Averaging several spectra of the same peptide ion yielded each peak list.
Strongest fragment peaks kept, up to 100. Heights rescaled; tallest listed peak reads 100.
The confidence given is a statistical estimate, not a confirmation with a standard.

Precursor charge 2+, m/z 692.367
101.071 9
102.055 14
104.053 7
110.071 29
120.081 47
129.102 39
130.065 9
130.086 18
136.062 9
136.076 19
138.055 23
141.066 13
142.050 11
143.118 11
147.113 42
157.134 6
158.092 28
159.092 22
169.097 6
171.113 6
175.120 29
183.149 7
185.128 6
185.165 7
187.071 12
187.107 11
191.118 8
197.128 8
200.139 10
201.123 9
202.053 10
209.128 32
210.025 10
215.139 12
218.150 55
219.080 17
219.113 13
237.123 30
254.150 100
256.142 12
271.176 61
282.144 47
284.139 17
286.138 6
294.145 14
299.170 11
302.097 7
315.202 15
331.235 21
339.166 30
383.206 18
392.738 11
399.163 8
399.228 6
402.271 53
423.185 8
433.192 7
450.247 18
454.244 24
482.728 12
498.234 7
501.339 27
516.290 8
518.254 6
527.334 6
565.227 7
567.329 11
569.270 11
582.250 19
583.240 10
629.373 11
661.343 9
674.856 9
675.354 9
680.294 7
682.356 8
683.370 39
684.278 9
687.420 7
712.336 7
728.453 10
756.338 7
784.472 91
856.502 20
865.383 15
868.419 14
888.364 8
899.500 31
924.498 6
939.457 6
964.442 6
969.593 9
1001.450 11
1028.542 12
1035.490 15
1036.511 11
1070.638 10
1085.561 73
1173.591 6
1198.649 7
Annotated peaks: 147.113 = y1; 218.150 = y2; 331.235 = y3; 402.271 = y4; 501.339 = y5; 687.420 = y6; 784.472 = y7; 392.738 = y7 2+; 899.500 = y8; 450.247 = y8 2+; 1028.542 = y9; 1085.561 = y10; 1198.649 = y11; 299.170 = b2; 129.102 = y1-H2O; 130.086 = y1-NH3; 200.139 = y2-H2O; 201.123 = y2-NH3; 282.144 = b2-NH3; 339.166 = b3-NH3; 582.250 = b5-H2O; 583.240 = b5-NH3; 680.294 = b6-NH3; 865.383 = b7-H2O; 964.442 = b8-H2O; 1035.490 = b9-H2O; 158.092 = a1; 271.176 = a2; 683.370 = parent-H2O 2+; 143.118 = LG-CO internal; 157.134 = AI-CO internal; 171.113 = LG internal; 185.128 = AI internal; 187.071 = GE internal; 256.142 = PW-CO internal; 284.139 = PW internal; 302.097 = GED internal; 383.206 = PWV internal; 399.163 = DPW internal; 454.244 = PWVA internal; 498.234 = DPWV internal; 567.329 = PWVAI internal; 101.071 = immonium Q; 102.055 = immonium E; 159.092 = immonium W; 1036.511 = b9-H2O iso1
Best candidate: [+57.0215]-QLGEDPWVAIAK (0.99)
Formula: C63H98N16O19
Intensity explained: 58%
Bonds covered: 11 of 11
Protein: Small ribosomal subunit protein bS1 (rpsA, P0AG67)
Position in protein: 261-272
Protein's organism: Escherichia coli
Stretches of unproven order: none

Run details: Source organism: Escherichia coli. Spectra were acquired by HCD fragmentation.